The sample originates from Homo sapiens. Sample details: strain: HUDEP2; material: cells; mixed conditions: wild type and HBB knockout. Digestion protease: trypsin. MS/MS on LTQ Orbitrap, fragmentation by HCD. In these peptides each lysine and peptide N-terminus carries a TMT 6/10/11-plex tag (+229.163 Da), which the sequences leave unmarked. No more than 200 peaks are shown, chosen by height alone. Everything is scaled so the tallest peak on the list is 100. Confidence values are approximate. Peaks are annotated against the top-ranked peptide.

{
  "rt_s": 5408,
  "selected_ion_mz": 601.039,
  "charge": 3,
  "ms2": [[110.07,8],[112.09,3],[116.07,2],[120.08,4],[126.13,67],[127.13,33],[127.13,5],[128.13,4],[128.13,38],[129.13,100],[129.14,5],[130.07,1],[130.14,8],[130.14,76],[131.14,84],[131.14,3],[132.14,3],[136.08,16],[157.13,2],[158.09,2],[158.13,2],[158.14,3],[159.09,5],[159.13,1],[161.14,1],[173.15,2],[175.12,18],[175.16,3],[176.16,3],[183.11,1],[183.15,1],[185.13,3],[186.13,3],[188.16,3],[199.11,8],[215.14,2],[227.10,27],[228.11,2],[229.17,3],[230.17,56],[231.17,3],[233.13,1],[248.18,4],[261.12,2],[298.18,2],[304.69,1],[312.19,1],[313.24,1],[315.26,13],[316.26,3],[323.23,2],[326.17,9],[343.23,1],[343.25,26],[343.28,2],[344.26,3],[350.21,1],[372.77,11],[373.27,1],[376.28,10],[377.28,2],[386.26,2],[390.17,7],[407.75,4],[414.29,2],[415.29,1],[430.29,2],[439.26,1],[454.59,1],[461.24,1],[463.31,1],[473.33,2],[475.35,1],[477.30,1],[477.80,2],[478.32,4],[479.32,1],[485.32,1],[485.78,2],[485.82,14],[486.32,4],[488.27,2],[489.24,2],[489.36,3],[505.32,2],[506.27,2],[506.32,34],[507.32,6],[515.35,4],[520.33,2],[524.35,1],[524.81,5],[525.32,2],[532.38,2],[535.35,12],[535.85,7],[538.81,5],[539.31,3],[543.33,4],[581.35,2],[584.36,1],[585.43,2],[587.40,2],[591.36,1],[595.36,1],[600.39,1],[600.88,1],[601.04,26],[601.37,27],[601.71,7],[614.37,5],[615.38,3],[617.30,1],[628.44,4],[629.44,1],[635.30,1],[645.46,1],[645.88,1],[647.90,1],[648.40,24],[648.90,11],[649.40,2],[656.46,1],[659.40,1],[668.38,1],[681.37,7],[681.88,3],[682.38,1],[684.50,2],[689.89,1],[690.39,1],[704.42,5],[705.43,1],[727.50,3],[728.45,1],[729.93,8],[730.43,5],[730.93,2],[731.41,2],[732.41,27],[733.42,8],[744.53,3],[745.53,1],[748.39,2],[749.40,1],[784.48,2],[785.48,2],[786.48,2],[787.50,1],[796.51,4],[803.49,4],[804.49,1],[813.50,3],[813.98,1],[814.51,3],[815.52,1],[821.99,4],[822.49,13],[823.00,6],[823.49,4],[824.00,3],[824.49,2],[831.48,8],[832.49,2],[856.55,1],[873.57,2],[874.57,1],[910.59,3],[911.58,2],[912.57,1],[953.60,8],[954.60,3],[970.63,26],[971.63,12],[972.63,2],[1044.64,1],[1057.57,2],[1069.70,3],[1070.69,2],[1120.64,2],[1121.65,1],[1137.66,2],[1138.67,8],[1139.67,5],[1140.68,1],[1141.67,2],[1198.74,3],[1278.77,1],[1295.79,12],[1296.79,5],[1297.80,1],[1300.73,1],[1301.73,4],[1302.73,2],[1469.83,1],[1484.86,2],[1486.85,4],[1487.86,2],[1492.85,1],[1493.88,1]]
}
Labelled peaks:
112.09	immonium R-NH3
126.13	reporter ion
127.13	reporter ion
127.13	reporter ion
128.13	reporter ion
128.13	reporter ion
129.13	reporter ion
129.14	reporter ion
130.14	reporter ion
130.14	reporter ion
131.14	reporter ion
131.14	reporter ion
132.14	reporter ion iso1
136.08	immonium Y
158.09	y1-NH3
175.12	y1
199.11	internal PE-CO
227.10	internal PE
228.11	internal PE iso1
230.17	intact tag
231.17	intact tag iso1
233.13	internal YP-CO
261.12	internal YP
315.26	a1
316.26	a1 iso1
323.23	y3^2
326.17	internal PEV
343.25	b1
344.26	b1 iso1
372.77	y4^2
373.27	y4^2 iso1
390.17	internal YPE
439.26	internal PEVL
477.30	y6-NH3^2
477.80	y6-NH3^2 iso1
478.32	a2
479.32	a2 iso1
485.82	y6^2
486.32	y6^2 iso1
489.24	internal YPEV
506.32	b2
507.32	b2 iso1
515.35	y2-NH3
532.38	y2
535.35	y7^2
535.85	y7^2 iso1
591.36	y8-NH3^2
601.04	p^3
601.37	p^3 iso1
601.71	p^3 iso2
628.44	y3-NH3
629.44	y3-NH3 iso1
645.46	y3
648.40	y9^2
648.90	y9^2 iso1
649.40	y9^2 iso2
704.42	a4
705.43	a4 iso1
727.50	y4-NH3
729.93	y10^2
730.43	y10^2 iso1
730.93	y10^2 iso2
732.41	b4
733.42	b4 iso1
744.53	y4
745.53	y4 iso1
796.51	internal PEVLK
803.49	a5
804.49	a5 iso1
831.48	b5
832.49	b5 iso1
856.55	y5-NH3
873.57	y5
874.57	y5 iso1
953.60	y6-NH3
954.60	y6-NH3 iso1
970.63	y6
971.63	y6 iso1
972.63	y6 iso2
1057.57	b7
1069.70	y7
1070.69	y7 iso1
1198.74	y8
1278.77	y9-NH3
1295.79	y9
1296.79	y9 iso1
1297.80	y9 iso2
Candidate sequences:
1) LYPEVPEVLKR: very high, 99%
Modifications: only the fixed ones; Calculated mass: 1800.0915 Da; Explained intensity: 78%; Bonds covered: 10 of 10; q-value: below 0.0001; From protein: Magnesium-dependent phosphatase 1 (MDP1, Q86V88); Species: Homo sapiens; Measured neutral mass: 1800.095 Da; Order not shown by the fragments: none